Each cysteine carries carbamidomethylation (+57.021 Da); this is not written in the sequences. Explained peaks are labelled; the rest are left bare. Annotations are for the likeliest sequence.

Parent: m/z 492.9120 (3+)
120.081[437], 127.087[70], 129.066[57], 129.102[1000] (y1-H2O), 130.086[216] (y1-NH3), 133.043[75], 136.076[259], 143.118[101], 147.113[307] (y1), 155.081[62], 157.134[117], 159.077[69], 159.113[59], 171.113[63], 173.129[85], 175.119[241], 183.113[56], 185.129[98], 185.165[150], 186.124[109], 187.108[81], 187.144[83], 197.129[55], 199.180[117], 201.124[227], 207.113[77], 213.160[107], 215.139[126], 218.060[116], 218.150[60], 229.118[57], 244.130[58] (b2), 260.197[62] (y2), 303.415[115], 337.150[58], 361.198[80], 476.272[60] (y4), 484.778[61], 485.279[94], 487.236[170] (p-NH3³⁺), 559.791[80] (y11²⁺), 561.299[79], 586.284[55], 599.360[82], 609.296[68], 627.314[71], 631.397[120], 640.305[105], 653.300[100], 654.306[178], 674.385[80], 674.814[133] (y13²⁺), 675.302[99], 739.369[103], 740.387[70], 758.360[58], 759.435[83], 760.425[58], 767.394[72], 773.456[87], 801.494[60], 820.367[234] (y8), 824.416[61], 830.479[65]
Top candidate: KDDLGKGGDDESLK, probability 0.99
Mods: none
Formula: C60H101N17O26
Theoretical neutral mass: 1475.7104 Da
Mass error: +2.6 ppm

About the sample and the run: Digestion protease: trypsin. The method of fragmentation was HCD.